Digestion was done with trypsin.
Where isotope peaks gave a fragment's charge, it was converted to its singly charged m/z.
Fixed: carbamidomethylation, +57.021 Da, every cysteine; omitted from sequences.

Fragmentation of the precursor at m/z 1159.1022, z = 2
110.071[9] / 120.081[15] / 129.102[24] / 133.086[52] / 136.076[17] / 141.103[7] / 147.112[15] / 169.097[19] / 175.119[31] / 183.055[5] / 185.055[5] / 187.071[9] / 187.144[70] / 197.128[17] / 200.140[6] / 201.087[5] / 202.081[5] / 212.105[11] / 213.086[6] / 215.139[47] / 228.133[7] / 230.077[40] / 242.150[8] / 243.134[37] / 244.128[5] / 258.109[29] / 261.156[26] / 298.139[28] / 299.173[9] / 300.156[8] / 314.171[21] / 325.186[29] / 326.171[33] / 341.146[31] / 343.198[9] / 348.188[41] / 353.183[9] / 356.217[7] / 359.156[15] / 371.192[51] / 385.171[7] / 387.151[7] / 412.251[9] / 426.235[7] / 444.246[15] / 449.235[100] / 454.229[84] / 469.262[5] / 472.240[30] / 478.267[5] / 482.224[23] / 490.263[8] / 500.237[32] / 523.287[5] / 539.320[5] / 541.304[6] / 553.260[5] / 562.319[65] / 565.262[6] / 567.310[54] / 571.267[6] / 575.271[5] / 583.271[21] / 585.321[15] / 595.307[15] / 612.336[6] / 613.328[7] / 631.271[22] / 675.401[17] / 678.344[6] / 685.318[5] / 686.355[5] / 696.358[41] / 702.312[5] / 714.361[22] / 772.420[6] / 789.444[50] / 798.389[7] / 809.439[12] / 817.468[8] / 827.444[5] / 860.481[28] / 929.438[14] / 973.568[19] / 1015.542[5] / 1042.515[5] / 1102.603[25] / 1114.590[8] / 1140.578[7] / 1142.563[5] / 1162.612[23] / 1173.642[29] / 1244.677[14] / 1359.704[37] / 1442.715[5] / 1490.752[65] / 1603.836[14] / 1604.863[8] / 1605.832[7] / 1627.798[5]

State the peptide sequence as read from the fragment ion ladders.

The precursor's neutral mass is 2316.190 Da, given m/z 1159.1022 and charge 2+.

y ions read from the C-terminal end; the starting point is water plus a proton (19.018):
y1 147.112: +128.094 = K
y2 261.156: +114.044 = N
y3 348.188: +87.032 = S
y4 449.235: +101.047 = T
y5 562.319: +113.084 = L/I
y6 675.401: +113.082 = L/I
y7 789.444: +114.043 = N
y8 860.481: +71.037 = A
y9 973.568: +113.087 = L/I
y10 1102.603: +129.035 = E
y11 1173.642: +71.039 = A
y12 1244.677: +71.035 = A
y13 1359.704: +115.027 = D
y14 1490.752: +131.048 = M
y15 1603.836: +113.084 = L/I
From the last y ion up to MH+: 713.36 = residues not identified by this step

b ladder, starting at 1.007 for a proton, read from the N-terminus:
b2 215.139: +214.132 = a gap that could be L/I + T
b? 472.240: +257.101 = a gap that could be A + W, or C(+57.02) + P, or E + Q
b? 585.321: +113.081 = L/I
b? 714.361: +129.040 = E
b? 827.444: +113.083 = L/I

So far the sequence reads <gap 214.132><gap 257.101>LELMDAAELANLLTSNK, with masses in place of the unread parts. L is written for L/I.

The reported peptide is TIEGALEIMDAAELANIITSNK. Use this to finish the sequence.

214.132: TI, 214.132 by calculation
257.101: EGA, 257.101 by calculation
Whole peptide: calculated 2316.188 Da, measured 2316.190.

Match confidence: firm
Fragment annotation: {"147.112": "y1 +K", "261.156": "y2 +N", "348.188": "y3 +S", "449.235": "y4 +T", "562.319": "y5 +I", "675.401": "y6 +I", "789.444": "y7 +N", "860.481": "y8 +A", "973.568": "y9 +L", "1102.603": "y10 +E", "1173.642": "y11 +A", "1244.677": "y12 +A", "1359.704": "y13 +D", "1490.752": "y14 +M", "1603.836": "y15 +I", "215.139": "b2 +TI", "472.240": "b5 +EGA", "585.321": "b6 +L", "714.361": "b7 +E", "827.444": "b8 +I", "129.102": "y1-H2O", "244.128": "y2-NH3", "772.420": "y7-NH3", "197.128": "b2-H2O", "326.171": "b3-H2O", "454.229": "b5-H2O", "567.310": "b6-H2O", "696.358": "b7-H2O", "809.439": "b8-H2O", "187.144": "a2", "444.246": "a5", "187.071": "internal EG", "200.140": "internal NI-CO", "201.087": "internal AE", "202.081": "internal SN", "228.133": "internal NI", "242.150": "internal GAL", "243.134": "internal IE", "258.109": "internal EGA", "299.173": "internal LAN", "300.156": "internal IEG", "314.171": "internal ALE", "356.217": "internal LEI", "371.192": "internal IEGA", "387.151": "internal DAAE"}